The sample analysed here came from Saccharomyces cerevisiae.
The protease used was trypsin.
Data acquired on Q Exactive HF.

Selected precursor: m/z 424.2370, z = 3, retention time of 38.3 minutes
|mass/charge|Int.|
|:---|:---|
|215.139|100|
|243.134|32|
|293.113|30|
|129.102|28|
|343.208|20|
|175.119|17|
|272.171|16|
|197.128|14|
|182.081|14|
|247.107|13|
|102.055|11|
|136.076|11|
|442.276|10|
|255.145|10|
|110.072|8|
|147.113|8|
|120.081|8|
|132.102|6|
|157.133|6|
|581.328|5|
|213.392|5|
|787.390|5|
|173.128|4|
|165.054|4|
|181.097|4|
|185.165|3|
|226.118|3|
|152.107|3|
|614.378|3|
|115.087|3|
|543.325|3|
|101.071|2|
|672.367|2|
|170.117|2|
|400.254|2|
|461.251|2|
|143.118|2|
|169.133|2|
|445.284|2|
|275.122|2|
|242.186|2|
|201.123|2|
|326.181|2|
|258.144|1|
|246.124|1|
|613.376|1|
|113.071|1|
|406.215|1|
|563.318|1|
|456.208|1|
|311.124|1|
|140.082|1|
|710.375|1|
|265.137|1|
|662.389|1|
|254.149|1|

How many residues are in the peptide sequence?
It has 11 residues.

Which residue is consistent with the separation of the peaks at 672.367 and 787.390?
The gap is 115.023, which matches aspartate (D), residue mass 115.027.

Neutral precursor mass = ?
It is 1269.689 Da, since (m/z − 1.00728) × 3 gives that value.

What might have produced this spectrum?
ELLKDETVAPR
Certainty: 99%

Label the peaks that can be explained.
m/z 102.06: a1+
m/z 173.13: internal TV-CO
m/z 175.12: y1+
m/z 201.12: internal TV
m/z 215.14: a2+
m/z 242.19: internal LK
m/z 243.13: b2+
m/z 255.15: y2-NH3+
m/z 272.17: y2+
m/z 326.18: y3-NH3+
m/z 343.21: y3+
m/z 406.22: b7-H2O++
m/z 442.28: y4+
m/z 543.33: y5+
m/z 581.33: b5-H2O+
m/z 672.37: y6+
m/z 710.38: b6-H2O+
m/z 787.39: y7+

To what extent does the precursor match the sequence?
Theoretical m/z = 424.2382, thus error = -2.9 ppm.

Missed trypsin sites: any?
The chain stayed uncut after K4, which makes 1.